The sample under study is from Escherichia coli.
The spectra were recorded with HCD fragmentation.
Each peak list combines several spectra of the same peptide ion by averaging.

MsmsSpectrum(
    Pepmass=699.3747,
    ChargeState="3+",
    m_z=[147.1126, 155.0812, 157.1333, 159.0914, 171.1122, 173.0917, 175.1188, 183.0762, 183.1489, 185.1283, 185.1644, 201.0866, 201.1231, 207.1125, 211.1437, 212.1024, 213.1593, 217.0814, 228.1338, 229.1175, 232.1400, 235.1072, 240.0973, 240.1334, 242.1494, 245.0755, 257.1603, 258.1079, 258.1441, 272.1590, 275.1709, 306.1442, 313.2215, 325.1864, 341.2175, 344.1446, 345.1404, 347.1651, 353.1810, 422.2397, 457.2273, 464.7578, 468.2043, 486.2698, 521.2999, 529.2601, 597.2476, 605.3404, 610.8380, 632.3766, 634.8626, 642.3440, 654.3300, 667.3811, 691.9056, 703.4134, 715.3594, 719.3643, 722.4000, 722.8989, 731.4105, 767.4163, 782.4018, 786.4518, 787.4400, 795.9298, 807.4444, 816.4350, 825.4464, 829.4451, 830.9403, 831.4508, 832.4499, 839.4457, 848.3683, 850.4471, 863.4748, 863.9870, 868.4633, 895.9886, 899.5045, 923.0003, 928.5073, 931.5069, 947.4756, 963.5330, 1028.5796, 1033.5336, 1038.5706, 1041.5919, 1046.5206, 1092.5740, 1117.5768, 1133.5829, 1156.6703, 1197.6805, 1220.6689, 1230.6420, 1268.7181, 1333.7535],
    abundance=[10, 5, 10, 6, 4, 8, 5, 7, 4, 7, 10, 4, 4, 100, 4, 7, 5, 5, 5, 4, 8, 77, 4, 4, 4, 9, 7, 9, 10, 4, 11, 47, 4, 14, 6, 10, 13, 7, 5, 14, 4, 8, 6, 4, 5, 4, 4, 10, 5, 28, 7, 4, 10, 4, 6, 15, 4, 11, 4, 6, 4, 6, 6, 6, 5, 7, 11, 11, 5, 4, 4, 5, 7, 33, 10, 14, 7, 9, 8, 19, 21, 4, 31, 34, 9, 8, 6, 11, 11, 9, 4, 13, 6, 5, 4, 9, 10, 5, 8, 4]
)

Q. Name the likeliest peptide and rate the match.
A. AYALSEQLKEIM(+15.99)APLFQK (confidence 0.99)

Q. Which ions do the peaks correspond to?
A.
147.11 y1
275.17 y2
422.24 y3
632.38 y5
703.41 y6
850.45 y7
963.53 y8
1092.57 y9
1220.67 y10
610.84 y10^2
1333.75 y11
667.38 y11^2
731.41 y12^2
795.93 y13^2
839.45 y14^2
895.99 y15^2
931.51 y16^2
235.11 b2
306.14 b3
1133.58 b10
257.16 y2-18
258.14 y2-17
786.45 y7-64
1028.58 y9-64
1156.67 y10-64
722.40 y12-18^2
722.90 y12-17^2
807.44 y14-64^2
830.94 y14-17^2
863.99 y15-64^2
899.50 y16-64^2
923.00 y16-17^2
207.11 a2
157.13 internal-AL-28
183.15 internal-PL-28
185.13 internal-AL
201.12 internal-LS
211.14 internal-PL
217.08 internal-SE
240.10 internal-EQ-18
242.15 internal-QL
258.11 internal-EQ
272.16 internal-ALS
345.14 internal-SEQ
486.27 internal-PLFQ
831.45 y14-17^2 13C